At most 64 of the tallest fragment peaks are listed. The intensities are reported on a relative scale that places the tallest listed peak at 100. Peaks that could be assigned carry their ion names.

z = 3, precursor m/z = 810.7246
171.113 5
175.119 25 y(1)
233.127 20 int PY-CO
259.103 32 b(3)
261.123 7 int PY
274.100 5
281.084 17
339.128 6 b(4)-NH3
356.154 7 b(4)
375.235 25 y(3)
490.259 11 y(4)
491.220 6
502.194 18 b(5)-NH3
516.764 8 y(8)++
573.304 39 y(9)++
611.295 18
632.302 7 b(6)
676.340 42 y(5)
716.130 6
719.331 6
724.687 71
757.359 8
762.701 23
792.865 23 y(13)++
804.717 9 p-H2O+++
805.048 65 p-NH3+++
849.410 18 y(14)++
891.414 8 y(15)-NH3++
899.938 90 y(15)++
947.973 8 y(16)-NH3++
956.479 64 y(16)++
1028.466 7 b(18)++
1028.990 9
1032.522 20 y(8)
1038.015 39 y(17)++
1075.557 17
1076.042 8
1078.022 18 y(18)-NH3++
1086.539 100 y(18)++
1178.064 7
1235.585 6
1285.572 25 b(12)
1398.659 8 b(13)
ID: SGNPYITLSSQDINNKWDTVR plus a sodium ion in place of a proton (+21.982 Da), site not determined
Assignment confidence: 90%

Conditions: Source species: Mus musculus. The sample: extract: anion exchange (Resource Q) protein complex fraction, SDS-PAGE lane in-gel digest. Enzyme: trypsin. Mass spectrometer Q Exactive, fragmentation HCD.